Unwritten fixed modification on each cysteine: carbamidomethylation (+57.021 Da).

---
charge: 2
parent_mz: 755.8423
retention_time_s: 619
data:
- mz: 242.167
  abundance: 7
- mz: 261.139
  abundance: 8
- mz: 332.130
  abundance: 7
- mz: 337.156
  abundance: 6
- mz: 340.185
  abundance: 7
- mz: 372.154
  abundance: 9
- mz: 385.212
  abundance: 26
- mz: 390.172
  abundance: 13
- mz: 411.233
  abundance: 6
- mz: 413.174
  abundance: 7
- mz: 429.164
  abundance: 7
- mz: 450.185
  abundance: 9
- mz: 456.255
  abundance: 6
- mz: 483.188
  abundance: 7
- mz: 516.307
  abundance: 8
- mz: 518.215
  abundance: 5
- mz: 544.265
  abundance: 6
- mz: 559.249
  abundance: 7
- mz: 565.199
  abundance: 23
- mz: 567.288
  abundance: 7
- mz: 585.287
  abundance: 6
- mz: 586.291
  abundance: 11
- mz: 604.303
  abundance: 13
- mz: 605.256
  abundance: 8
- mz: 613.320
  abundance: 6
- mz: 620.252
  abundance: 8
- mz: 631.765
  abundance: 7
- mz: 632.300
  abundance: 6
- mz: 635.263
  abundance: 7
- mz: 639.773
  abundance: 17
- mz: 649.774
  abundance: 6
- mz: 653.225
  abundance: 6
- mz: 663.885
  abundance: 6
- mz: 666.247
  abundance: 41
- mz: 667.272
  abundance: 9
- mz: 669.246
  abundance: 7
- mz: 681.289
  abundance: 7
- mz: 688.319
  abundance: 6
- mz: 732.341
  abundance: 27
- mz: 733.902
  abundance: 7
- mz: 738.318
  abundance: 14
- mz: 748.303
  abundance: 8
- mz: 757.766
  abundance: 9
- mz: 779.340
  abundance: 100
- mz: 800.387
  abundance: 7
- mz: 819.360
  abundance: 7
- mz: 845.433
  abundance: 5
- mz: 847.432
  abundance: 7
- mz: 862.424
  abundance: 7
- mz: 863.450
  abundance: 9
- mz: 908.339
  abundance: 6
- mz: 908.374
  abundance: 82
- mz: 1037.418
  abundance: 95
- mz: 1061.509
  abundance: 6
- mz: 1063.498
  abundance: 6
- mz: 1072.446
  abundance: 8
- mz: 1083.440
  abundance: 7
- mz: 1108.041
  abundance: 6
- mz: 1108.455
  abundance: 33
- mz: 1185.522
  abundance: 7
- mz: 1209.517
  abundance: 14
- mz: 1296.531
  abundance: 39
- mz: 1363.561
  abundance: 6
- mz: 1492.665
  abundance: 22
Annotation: 450.185 = y3; 565.199 = y4; 666.247 = y5; 779.340 = y6; 390.172 = y6²⁺; 908.374 = y7; 1037.418 = y8; 1108.455 = y9; 1209.517 = y10; 605.256 = y10²⁺; 1296.531 = y11; 732.341 = b7; 845.433 = b8; 1061.509 = b10; 639.773 = y11-H2O²⁺; 385.212 = b4-H2O; 585.287 = b6-H2O
Peptide call: LTSTAEEITDDCR (0.99)
Monoisotopic mass: 1509.6617 Da; Intensity explained: 60%; Backbone bonds with an ion: 9 of 12; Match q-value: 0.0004

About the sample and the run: Peptides were generated by digestion with trypsin.